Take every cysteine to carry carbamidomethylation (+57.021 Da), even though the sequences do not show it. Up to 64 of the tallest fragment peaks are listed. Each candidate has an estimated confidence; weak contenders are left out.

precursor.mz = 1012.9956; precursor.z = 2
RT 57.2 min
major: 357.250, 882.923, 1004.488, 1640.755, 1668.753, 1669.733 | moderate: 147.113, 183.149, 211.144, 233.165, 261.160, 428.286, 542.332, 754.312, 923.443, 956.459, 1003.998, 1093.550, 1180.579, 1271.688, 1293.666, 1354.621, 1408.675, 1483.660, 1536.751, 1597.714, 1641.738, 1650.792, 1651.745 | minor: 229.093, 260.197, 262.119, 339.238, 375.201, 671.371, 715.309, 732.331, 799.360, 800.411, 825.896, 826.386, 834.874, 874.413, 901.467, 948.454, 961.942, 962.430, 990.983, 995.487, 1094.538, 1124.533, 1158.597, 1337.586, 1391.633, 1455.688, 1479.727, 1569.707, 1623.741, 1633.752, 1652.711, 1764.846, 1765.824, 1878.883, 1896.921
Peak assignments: 357.250 -> y3; 1668.753 -> b16; 1004.488 -> precursor-NH3 2+; 1640.755 -> a16; 882.923 -> y17 2+; 147.113 -> y1; 754.312 -> b7; 956.459 -> y18 2+; 233.165 -> a2; 1408.675 -> y13; 1597.714 -> b15; 428.286 -> y4; 183.149 -> PL-CO internal; 1003.998 -> precursor-H2O 2+; 261.160 -> b2; 1536.751 -> y15; 211.144 -> PL internal; 1271.688 -> y12; 1483.660 -> b14; 1650.792 -> y16; 1651.745 -> b16-NH3; 542.332 -> y5; 1354.621 -> b13; 825.896 -> y16 2+; 260.197 -> y2; 1764.846 -> y17; 1479.727 -> y14; 1765.824 -> b17; 874.413 -> y17-NH3 2+; 671.371 -> y6; 1878.883 -> b18; 375.201 -> b3; 229.093 -> NN internal; 1124.533 -> b11; 262.119 -> FN internal; 901.467 -> y8; 339.238 -> y3-H2O; 800.411 -> y7; 1569.707 -> a15; 1633.752 -> y16-NH3; 1158.597 -> y11; 1337.586 -> b13-NH3
First choice: IFNNGADLSGITEENAPLK + a sodium ion in place of a proton (+21.982 Da) (site open)
Assignment confidence: 90%
Measured neutral mass: 2023.977 Da

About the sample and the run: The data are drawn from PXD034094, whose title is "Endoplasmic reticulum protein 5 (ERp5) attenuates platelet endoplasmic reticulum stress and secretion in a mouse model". The sample derives from Mus musculus. Experimental condition: genotype: wild type; material: platelet releasate; treatment: thrombin 0.5 U/ml; time: 5 min; sex: male. The digestion used trypsin. Spectra were acquired by HCD fragmentation; the instrument was Q Exactive HF.